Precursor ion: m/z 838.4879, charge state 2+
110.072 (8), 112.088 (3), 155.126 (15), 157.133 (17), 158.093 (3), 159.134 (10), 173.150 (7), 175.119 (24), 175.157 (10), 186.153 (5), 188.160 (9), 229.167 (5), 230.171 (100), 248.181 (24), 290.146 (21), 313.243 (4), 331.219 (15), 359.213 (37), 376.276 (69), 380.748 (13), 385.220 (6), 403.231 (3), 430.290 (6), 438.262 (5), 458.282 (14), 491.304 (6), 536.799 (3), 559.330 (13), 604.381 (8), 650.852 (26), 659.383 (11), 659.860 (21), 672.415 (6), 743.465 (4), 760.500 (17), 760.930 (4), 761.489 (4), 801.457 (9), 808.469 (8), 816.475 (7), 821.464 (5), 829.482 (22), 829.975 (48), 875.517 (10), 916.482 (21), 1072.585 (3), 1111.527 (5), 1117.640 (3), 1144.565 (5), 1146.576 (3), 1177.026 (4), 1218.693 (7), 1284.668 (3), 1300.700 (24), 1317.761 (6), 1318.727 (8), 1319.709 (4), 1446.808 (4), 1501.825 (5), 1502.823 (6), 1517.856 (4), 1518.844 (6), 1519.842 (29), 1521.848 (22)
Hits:
#1 [+229.1629]-EVTLEDRLDK[+229.1629]: very strong
Modifications: a TMT 6/10/11-plex tag on the N-terminus and a TMT 6/10/11-plex tag on K10
Chemical formula: C67[13C]8H128N16[15N]2O24
Theoretical neutral mass: 1674.9558 Da
Precursor mass error: +3.3 ppm
Matched intensity: 57%
Bonds covered: 9 of 9
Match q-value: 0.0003
Protein: Complement C3 (C3, Q2UVX4)
Protein positions: 1524-1533
Precursor neutral mass: 1674.961 Da
Annotation:
110.072 8 n/a
112.088 3 R-NH3 immonium
155.126 15 n/a
157.133 17 n/a
158.093 3 n/a
159.134 10 n/a
173.150 7 n/a
175.119 24 n/a
175.157 10 n/a
186.153 5 n/a
188.160 9 n/a
229.167 5 n/a
230.171 100 whole tag
248.181 24 n/a
290.146 21 n/a
313.243 4 n/a
331.219 15 a1
359.213 37 b1
376.276 69 y1
380.748 13 n/a
385.220 6 int. DRL
403.231 3 n/a
430.290 6 a2
438.262 5 y5++
458.282 14 b2
491.304 6 y2
536.799 3 b7++
559.330 13 b3
604.381 8 n/a
650.852 26 b9++
659.383 11 y9++
659.860 21 n/a
672.415 6 b4
743.465 4 y4-NH3
760.500 17 n/a
760.930 4 n/a
761.489 4 n/a
801.457 9 b5
808.469 8 n/a
816.475 7 n/a
821.464 5 n/a
829.482 22 p-H2O++
829.975 48 p-NH3++
875.517 10 y5
916.482 21 b6
1072.585 3 b7
1111.527 5 n/a
1117.640 3 y7
1144.565 5 n/a
1146.576 3 n/a
1177.026 4 n/a
1218.693 7 y8
1284.668 3 n/a
1300.700 24 b9
1317.761 6 y9
1318.727 8 n/a
1319.709 4 n/a
1446.808 4 n/a
1501.825 5 n/a
1502.823 6 n/a
1517.856 4 n/a
1518.844 6 n/a
1519.842 29 n/a
1521.848 22 n/a

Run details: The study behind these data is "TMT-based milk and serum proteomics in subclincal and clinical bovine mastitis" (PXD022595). Species of origin: Bos taurus. Experimental condition: material: serum. Proteolysis: trypsin. Instrument: Q Exactive.